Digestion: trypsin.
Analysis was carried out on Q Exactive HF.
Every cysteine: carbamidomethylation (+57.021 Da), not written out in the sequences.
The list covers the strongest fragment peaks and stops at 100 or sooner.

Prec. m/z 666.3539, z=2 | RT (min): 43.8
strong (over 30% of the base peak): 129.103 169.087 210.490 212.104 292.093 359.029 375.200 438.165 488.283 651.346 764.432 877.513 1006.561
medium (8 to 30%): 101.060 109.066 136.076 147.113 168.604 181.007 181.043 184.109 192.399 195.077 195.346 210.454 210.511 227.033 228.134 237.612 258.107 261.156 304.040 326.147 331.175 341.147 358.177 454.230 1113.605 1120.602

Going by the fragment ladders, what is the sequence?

The precursor, m/z 666.3539 with charge state 2+, has neutral mass 1330.693 Da.

y ions in order from the C-terminus, measured from water plus a proton (19.018):
y1 147.113: +128.095 = K
y2 261.156: +114.043 = N
y3 375.200: +114.044 = N
y4 488.283: +113.083 = L/I
y5 651.346: +163.063 = Y
y6 764.432: +113.086 = L/I
y7 877.513: +113.081 = L/I
y8 1006.561: +129.048 = E
y9 1120.602: +114.041 = N
The gap from the last y ion to the whole peptide (MH+) is 211.10, which corresponds to possibly N + P

With a proton (1.007) as the starting point, the b ladder from the N-terminus reads:
b2 212.104: +211.097 = possibly N + P
b3 326.147: +114.043 = N

Reading, N- to C-terminus: <gap 211.097>NELLYLNNK (unresolved stretches are given as masses). L is written for L/I.

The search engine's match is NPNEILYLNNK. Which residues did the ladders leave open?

211.097 Da is NP, whose residues add up to 211.096.
The peptide's calculated mass is 1330.688 Da.

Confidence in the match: high
Assigned peaks: {"129.103": "y1-H2O", "136.076": "immonium Y", "147.113": "y1", "184.109": "a2", "195.077": "b2-NH3", "212.104": "b2", "228.134": "LN internal", "261.156": "y2", "326.147": "b3", "341.147": "PNE internal", "358.177": "y3-NH3", "375.200": "y3", "438.165": "b4-NH3", "454.230": "PNEI internal", "488.283": "y4", "651.346": "y5", "764.432": "y6", "877.513": "y7", "1006.561": "y8", "1120.602": "y9"}